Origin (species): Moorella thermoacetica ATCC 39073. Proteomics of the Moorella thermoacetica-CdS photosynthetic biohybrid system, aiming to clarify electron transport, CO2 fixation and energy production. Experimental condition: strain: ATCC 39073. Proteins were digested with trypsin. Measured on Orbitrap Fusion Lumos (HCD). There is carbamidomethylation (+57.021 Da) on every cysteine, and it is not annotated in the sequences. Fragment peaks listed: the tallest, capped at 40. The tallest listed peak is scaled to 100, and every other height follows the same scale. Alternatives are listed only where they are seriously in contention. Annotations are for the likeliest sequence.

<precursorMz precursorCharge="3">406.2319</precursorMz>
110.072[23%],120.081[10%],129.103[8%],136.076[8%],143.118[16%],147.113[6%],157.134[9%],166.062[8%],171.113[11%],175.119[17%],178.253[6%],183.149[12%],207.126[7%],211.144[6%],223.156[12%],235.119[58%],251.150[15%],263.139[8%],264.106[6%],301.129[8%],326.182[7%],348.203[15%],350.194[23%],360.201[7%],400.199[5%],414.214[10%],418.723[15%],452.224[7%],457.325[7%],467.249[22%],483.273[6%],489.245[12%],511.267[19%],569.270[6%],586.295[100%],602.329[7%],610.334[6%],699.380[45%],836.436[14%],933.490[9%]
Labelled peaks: {"175.119": "y1", "360.201": "y3", "489.245": "y4", "586.295": "y5", "699.380": "y6", "350.194": "y6(2+)", "836.436": "y7", "418.723": "y7(2+)", "933.490": "y8", "467.249": "y8(2+)", "171.113": "b2", "569.270": "y5-NH3", "143.118": "a2", "183.149": "internal-LP-CO", "207.126": "internal-PH-CO", "211.144": "internal-LP", "223.156": "internal-HL-CO", "235.119": "internal-PH", "251.150": "internal-HL", "348.203": "internal-LPH", "110.072": "immonium H"}
Top hit: VALPHLPENAR
How sure: 99%
Chemical formula: C54H89N17O15
Mass error: +1.2 ppm
Bond coverage: 8 of 10
Neutral mass: 1215.674 Da
Order not fixed by the main ion series: V1-A2, N9-A10